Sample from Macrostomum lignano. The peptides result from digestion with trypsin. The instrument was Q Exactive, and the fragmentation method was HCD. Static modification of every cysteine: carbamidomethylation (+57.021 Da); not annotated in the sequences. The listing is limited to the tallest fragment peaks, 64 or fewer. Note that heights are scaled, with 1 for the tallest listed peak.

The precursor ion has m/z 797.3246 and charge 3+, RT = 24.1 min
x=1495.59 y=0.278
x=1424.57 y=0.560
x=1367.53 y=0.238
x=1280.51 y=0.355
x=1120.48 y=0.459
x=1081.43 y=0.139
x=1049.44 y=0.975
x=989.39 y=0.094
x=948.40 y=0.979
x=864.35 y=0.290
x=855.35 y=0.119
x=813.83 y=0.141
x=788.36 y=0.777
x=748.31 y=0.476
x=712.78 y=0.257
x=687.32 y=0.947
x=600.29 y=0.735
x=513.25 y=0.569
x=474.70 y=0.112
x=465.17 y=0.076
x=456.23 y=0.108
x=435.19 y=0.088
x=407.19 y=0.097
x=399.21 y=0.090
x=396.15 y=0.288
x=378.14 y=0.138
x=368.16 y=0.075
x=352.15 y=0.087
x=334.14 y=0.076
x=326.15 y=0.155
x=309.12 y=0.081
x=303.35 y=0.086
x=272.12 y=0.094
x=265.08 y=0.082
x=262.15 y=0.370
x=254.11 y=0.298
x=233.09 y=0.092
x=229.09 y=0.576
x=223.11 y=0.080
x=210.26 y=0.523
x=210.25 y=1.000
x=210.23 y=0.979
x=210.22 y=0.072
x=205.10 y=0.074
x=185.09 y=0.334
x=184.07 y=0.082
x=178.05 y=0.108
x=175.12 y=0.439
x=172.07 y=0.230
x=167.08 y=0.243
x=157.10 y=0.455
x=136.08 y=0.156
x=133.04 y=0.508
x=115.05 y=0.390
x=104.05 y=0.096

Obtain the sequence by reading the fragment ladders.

The precursor sits at m/z 797.3246 with charge 3+, so the neutral mass is 2388.952 Da.

The y series goes from the C-terminus, and its starting value is water plus a proton (19.018):
y1 175.12: +156.10 = R
y2 262.15: +87.03 = S
y3 399.21: +137.06 = H
y4 456.23: +57.02 = G
y5 513.25: +57.02 = G
y6 600.29: +87.04 = S
y7 687.32: +87.03 = S
y8 788.36: +101.04 = T
y9 948.40: +160.04 = C(+57.02)
y10 1049.44: +101.04 = T
y11 1120.48: +71.04 = A
y12 1280.51: +160.03 = C(+57.02)
y13 1367.53: +87.02 = S
y14 1424.57: +57.04 = G
y15 1495.59: +71.02 = A
From the last y ion to the whole peptide (MH+): 894.37 = an unresolved gap

From the N-terminus, the b series, with one proton (1.007) as its origin:
b 115.05: +114.04 = perhaps N, or G + G
b 229.09: +114.04 = N
b 326.15: +97.06 = P

The complement of y 1495.59 lies 569.23 from b 326.15: an unresolved gap

These steps get as far as <114.04>NP<569.23>AGSCATCTSSGGHSR, leaving the gaps open.

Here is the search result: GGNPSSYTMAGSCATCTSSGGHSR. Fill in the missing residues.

GG accounts for the 114.04 gap (calc. 114.043).
SSYTM accounts for the 569.23 gap (calc. 569.216).
The whole peptide comes to 2388.948 Da, against 2388.952 measured.

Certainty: secure, 99%
Identified fragments:
104.05,Imm-M
115.05,b2
133.04,Imm-C(cam)
136.08,Imm-Y
157.10,internal PS-CO
167.08,internal PS-H2O
172.07,internal GN
175.12,y1
185.09,internal PS
205.10,internal TM-CO
229.09,b3
233.09,internal TM
254.11,internal PSS-H2O
262.15,y2
272.12,internal PSS
309.12,b4-NH3
326.15,b4
334.14,internal SYT-H2O
352.15,internal SYT
396.15,b5-NH3
399.21,y3
435.19,internal PSSY
456.23,y4
474.70,y9(2+)
513.25,y5
600.29,y6
687.32,y7
712.78,y14(2+)
748.31,y15(2+)
788.36,y8
813.83,y16(2+)
855.35,y17-H2O(2+)
864.35,y17(2+)
948.40,y9
989.39,y19(2+)
1049.44,y10
1081.43,y21(2+)
1120.48,y11
1280.51,y12
1367.53,y13
1424.57,y14
1495.59,y15